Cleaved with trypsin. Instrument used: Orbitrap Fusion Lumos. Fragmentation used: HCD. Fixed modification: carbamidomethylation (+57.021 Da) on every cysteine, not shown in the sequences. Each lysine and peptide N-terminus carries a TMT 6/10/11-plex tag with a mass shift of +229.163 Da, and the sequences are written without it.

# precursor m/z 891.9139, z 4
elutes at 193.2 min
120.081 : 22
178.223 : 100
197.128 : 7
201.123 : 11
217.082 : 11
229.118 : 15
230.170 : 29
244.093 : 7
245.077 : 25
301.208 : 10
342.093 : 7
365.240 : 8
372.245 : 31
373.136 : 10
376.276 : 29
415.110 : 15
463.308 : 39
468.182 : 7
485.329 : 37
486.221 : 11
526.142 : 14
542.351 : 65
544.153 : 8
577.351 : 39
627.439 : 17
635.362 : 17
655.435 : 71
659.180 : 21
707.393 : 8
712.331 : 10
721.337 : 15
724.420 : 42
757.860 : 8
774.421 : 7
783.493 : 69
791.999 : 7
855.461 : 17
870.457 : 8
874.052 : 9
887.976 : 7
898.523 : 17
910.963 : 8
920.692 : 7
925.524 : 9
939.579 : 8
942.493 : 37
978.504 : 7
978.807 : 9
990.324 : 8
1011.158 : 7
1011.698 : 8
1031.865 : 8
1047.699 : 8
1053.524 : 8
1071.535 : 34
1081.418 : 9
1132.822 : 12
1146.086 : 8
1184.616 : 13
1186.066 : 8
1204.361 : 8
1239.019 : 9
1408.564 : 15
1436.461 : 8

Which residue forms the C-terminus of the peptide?
That is lysine (K).

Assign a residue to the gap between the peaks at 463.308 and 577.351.
Spacing 114.043 -> asparagine (N), residue mass 114.043.

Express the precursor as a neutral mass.
Neutral mass = 4 × (m/z − 1.00728) = 3563.626 Da.

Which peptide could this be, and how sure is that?
AALGLQDS(+79.97)DDEDAAVDIDEQIESMFNSK, confident, 99%

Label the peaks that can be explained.
376.276: y1+; 463.308: y2+; 577.351: y3+; 724.420: y4+; 855.461: y5+; 942.493: y6+; 1071.535: y7+; 1184.616: y8+; 301.208: b1+; 372.245: b2+; 485.329: b3+; 542.351: b4+; 655.435: b5+; 783.493: b6+; 898.523: b7+; 707.393: y4-NH3+; 1053.524: y7-H2O+; 627.439: a5+; 201.123: int. DI-CO; 217.082: int. ES; 229.118: int. DI; 244.093: int. QD; 245.077: int. DE; 373.136: int. DEQ; 486.221: int. IDEQ; 120.081: immonium F; 230.170: cleaved tag

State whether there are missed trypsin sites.
Missed sites: 0.